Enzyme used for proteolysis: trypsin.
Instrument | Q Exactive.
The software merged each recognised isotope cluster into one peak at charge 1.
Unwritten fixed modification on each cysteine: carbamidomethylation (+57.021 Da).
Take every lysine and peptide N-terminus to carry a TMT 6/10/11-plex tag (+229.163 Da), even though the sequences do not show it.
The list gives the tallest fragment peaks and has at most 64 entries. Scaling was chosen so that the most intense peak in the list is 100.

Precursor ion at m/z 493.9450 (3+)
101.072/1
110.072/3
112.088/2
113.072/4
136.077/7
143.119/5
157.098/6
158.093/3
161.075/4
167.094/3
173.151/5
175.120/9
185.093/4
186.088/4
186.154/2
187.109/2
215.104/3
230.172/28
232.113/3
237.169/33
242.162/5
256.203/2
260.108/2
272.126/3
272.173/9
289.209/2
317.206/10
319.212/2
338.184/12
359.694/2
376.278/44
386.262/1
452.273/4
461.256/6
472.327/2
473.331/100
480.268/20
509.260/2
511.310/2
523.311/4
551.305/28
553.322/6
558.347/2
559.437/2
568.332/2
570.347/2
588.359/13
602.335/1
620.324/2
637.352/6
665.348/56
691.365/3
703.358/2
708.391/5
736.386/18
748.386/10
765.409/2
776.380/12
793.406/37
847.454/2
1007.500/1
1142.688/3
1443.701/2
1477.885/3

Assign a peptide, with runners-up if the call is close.
SYANAGVDPK
Estimated probability: 99%
Next best: n/a

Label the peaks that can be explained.
136.077: immonium Y | 157.098: int. GV | 158.093: int. AN-CO | 186.088: int. AN | 187.109: int. VD-CO | 215.104: int. VD | 230.172: whole tag | 237.169: y2^2+ | 272.126: int. GVD | 289.209: a1 | 317.206: b1 | 376.278: y1 | 452.273: a2 | 473.331: y2 | 480.268: b2 | 523.311: a3 | 551.305: b3 | 570.347: y3-H2O | 588.359: y3 | 637.352: a4 | 665.348: b4 | 708.391: a5 | 736.386: b5 | 765.409: a6 | 776.380: b6-NH3 | 793.406: b6 | 1007.500: b8

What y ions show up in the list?
y1, y2 and y3.

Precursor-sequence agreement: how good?
The calculated m/z is 493.9451, so the error is -0.2 ppm.